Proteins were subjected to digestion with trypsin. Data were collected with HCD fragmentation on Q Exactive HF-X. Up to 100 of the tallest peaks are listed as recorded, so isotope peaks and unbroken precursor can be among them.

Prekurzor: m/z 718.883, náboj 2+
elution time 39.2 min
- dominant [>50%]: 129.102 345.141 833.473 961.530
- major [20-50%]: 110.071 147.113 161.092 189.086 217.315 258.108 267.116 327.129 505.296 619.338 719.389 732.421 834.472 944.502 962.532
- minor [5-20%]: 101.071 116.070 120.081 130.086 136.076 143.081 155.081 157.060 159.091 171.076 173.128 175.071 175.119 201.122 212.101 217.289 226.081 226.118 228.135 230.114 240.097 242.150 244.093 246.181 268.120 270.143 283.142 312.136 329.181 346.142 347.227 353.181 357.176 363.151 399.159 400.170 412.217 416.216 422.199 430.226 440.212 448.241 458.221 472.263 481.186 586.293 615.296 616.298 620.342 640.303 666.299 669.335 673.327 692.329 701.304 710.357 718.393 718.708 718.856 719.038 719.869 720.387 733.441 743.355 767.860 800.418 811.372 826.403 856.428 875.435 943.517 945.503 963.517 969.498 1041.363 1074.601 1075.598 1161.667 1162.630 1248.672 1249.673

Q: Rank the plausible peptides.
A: TSSSIQTLNSATVK
Confidence: 99%
Other candidates: none in contention

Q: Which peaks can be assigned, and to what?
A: immonium Q at 101.071, y1-H2O+ at 129.102, y1-NH3+ at 130.086, y1+ at 147.113, int(SS-H2O) at 157.060, a2+ at 161.092, b2-H2O+ at 171.076, int(SI-CO) at 173.128, int(SS) at 175.071, b2+ at 189.086, int(SI) at 201.122, int(QT-H2O) at 212.101, int(LN) at 228.135, int(QT) at 230.114, int(IQ) at 242.150, y2+ at 246.181, b3-H2O+ at 258.108, int(SIQ) at 329.181, b4-H2O+ at 345.141, b4-H2O+ 13C at 346.142, y3+ at 347.227, b4+ at 363.151, int(SSIQ) at 416.216, int(SIQT) at 430.226, b5-H2O+ at 458.221, y9-H2O++ at 472.263, y5+ at 505.296, b6-H2O+ at 586.293, y6+ at 619.338, y6+ 13C at 620.342, parent-NH3++ at 710.357, y7+ at 732.421, b8-H2O+ at 800.418, y8+ at 833.473, y8+ 13C at 834.472, y9-H2O+ at 943.517, y9-NH3+ at 944.502, y9-NH3+ 13C at 945.503, y9+ at 961.530, y9+ 13C at 962.532, y10+ at 1074.601, y10+ 13C at 1075.598, y11+ at 1161.667, y12+ at 1248.672, y12+ 13C at 1249.673

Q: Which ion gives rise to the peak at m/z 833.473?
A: The peak at m/z 833.473 comes from y8+, that is, the last 8 residues (TLNSATVK), charge 1+.

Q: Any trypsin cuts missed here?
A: No.

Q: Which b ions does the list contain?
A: b2 and b4.